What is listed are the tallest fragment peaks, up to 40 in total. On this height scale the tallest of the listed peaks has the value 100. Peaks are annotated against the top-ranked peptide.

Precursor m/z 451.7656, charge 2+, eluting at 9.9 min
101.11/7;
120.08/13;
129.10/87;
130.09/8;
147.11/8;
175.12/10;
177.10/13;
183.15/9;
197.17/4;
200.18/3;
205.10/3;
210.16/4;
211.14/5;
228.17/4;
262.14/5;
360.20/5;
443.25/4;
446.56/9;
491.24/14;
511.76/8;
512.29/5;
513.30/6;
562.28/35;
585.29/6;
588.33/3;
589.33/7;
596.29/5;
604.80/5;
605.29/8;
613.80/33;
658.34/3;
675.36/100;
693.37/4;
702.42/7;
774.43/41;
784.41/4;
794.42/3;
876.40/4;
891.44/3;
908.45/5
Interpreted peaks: 175.12 = y1, 360.20 = y3, 491.24 = y4, 562.28 = y5, 675.36 = y6, 774.43 = y7, 228.17 = b2, 658.34 = y6-NH3, 210.16 = b2-H2O, 211.14 = b2-NH3, 101.11 = a1, 200.18 = a2, 443.25 = parent-NH3 2+
Candidate: KVLAMANR (prob. 0.99)
PTMs: none
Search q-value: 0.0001
Protein match: ATPase AAA-2 domain protein (Amuc_0059, B2ULB6)
Position in protein: 86-93
Precursor neutral mass: 901.517 Da

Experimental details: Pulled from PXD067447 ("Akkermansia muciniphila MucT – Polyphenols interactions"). organism=Akkermansia muciniphila ATCC BAA-835. Sample conditions: strain: MucT (ATCC BAA-835); material: cells; medium: basal medium; treatment: vehicle control; time: 21 h. For digestion, trypsin was used. Recorded with HCD fragmentation (instrument: Orbitrap Exploris 480).